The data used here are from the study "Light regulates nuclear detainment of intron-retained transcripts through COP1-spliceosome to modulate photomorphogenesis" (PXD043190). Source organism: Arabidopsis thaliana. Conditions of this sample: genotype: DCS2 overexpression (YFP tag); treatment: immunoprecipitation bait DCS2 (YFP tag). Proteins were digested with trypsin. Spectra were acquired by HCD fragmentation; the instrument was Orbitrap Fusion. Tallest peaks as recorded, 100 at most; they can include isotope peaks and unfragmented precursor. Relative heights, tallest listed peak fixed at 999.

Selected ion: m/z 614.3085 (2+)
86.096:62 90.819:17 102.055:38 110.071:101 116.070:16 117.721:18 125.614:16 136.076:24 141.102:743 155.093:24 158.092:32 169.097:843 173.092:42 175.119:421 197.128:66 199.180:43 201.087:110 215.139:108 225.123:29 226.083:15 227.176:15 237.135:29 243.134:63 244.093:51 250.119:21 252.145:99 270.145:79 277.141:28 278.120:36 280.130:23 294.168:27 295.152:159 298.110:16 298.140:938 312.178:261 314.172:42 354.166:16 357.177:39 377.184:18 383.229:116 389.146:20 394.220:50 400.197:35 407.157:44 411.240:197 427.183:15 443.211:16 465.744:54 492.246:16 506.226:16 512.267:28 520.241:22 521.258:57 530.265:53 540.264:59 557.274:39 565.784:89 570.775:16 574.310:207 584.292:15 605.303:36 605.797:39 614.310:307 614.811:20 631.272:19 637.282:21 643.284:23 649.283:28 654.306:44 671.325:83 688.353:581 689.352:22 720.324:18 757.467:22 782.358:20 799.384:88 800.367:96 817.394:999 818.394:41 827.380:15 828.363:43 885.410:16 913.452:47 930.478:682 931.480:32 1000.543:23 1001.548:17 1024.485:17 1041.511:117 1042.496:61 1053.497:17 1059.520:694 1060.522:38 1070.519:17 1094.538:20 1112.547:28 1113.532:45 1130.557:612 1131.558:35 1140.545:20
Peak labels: y1 +R (175.119) | y2 +H (312.178) | y4 +YV (574.310) | y5 +N (688.353) | y6 +E (817.394) | y7 +I (930.478) | y7++ (465.744) | y8 +E (1059.520) | y8++ (530.265) | y9 +A (1130.557) | y9++ (565.784) | b2 +PA (169.097) | b3 +E (298.140) | b5 +IE (540.264) | b6 +N (654.306) | b9 +YVH (1053.497) | y1-NH3 (158.092) | y2-H2O (294.168) | y2-NH3 (295.152) | y3-NH3 (394.220) | y5-NH3 (671.325) | y6-H2O (799.384) | y6-NH3 (800.367) | y6-H2O++ (400.197) | y7-NH3 (913.452) | y8-H2O (1041.511) | y8-NH3 (1042.496) | y8-H2O++ (521.258) | y9-H2O (1112.547) | y9-NH3 (1113.532) | b3-H2O (280.130) | b6-NH3 (637.282) | a2 (141.102) | a3 (270.145) | precursor-H2O++ (605.303) | precursor-NH3++ (605.797) | precursor++ (614.310) | internal-AE-CO (173.092) | internal-AE (201.087) | internal-EI-CO (215.139) | internal-EI-H2O (225.123) | internal-EN-H2O (226.083) | internal-VH (237.135) | internal-EI (243.134) | internal-EN (244.093) | internal-AEI (314.172) | internal-IEN (357.177) | internal-NYV (377.184) | internal-ENY-H2O (389.146) | internal-ENY (407.157) | internal-AEIE (443.211) | internal-ENYV (506.226) | internal-IENY (520.241) | imm L/I (86.096) | imm E (102.055) | imm H (110.071) | imm Y (136.076) | precursor++ M+1 (614.811) | y5 M+1 (689.352) | y6 M+1 (818.394) | y7 M+1 (931.480) | y8 M+1 (1060.522) | y9 M+1 (1131.558)
Match: PAEIENYVHR [secure, 99%]
PTMs: none
Theoretical neutral mass: 1226.6044 Da
Share of listed intensity explained: 89%
Bond coverage: 8 of 9
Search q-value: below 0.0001
Observed mass: 1226.602 Da
Order not fixed by the main ion series: Y7-V8